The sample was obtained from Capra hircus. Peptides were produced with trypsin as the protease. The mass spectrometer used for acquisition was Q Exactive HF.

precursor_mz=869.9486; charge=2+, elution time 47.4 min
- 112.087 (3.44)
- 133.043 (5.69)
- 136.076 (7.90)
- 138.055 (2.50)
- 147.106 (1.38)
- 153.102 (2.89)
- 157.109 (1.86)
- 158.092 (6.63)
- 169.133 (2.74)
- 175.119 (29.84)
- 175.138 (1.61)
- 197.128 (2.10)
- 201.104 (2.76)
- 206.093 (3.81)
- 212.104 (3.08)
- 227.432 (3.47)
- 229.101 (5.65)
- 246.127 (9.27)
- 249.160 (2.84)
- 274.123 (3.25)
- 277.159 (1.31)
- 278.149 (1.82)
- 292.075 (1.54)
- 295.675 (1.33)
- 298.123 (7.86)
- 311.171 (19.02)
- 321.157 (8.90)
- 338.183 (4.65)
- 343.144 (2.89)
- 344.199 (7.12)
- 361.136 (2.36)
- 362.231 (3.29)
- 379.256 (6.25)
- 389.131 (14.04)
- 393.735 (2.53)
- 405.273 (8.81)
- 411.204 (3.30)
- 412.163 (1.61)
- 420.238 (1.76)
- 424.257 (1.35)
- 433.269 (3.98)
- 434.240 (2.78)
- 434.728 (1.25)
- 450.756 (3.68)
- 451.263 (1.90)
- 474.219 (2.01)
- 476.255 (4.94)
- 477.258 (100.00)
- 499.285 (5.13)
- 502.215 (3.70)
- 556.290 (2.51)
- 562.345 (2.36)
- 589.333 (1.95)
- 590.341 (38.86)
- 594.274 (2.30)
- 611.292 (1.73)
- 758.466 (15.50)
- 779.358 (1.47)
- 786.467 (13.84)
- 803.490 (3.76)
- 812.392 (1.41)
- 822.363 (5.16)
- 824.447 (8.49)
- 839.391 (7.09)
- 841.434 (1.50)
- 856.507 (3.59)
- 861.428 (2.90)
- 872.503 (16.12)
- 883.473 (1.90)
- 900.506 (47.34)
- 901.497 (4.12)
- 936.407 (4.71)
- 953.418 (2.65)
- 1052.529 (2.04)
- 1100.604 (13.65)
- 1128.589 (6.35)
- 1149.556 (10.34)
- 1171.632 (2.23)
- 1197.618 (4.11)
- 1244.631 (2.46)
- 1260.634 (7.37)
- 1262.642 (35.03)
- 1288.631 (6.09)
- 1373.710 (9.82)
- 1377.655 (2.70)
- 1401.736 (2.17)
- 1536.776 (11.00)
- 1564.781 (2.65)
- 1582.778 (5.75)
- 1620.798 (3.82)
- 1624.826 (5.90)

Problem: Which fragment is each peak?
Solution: y1 +R = 175.119 | y2 +Y = 338.183 | y3 +I = 451.263 | y4 +C[Carbamidomethyl] = 611.292 | y6 +PM = 839.391 | y7 +N = 953.418 | y9 +PV = 1149.556 | y10 +I = 1262.642 | b1 +[iTRAQ8plex]-D[Carbamidomethyl] = 477.258 | b2 +I = 590.341 | b4 +PV = 786.467 | b5 +N = 900.506 | b7 +PM = 1128.589 | b8 +C[Carbamidomethyl] = 1288.631 | b9 +I = 1401.736 | b10 +Y = 1564.781 | y1-H2O = 157.109 | y1-NH3 = 158.092 | y2-NH3 = 321.157 | y3-NH3 = 434.240 | y4-NH3 = 594.274 | y6-NH3 = 822.363 | y7-NH3 = 936.407 | b5-NH3 = 883.473 | a2 = 562.345 | a4 = 758.466 | a7 = 1100.604 | a8 = 1260.634 | a10 = 1536.776 | p-NH3++ = 861.428 | internal PV-CO = 169.133 | internal PV = 197.128 | internal PM-CO = 201.104 | internal NP = 212.104 | internal PM = 229.101 | internal C[Carbamidomethyl]I-CO = 246.127 | internal C[Carbamidomethyl]I = 274.123 | internal PVN = 311.171 | internal NPM = 343.144 | internal PMC[Carbamidomethyl] = 389.131 | internal IPVN = 424.257 | internal PMC[Carbamidomethyl]I = 502.215 | R-NH3 immonium = 112.087 | C(cam) immonium = 133.043 | Y immonium = 136.076

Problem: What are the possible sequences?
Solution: [iTRAQ8plex]-D[Carbamidomethyl]IPVNPMC[Carbamidomethyl]IYR [0.90]

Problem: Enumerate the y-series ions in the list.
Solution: y1, y2, y3, y4, y6, y7, y9 and y10.

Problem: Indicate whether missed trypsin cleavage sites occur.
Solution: None were missed.

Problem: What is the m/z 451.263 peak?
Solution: For m/z 451.263, the assignment is y3: the last 3 residues (IYR), charge 1+.

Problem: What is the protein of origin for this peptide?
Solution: Antithrombin-III (SERPINC1, P41361, Bos taurus), residues 47 to 57; the same sequence is also encoded elsewhere (other genes: 1).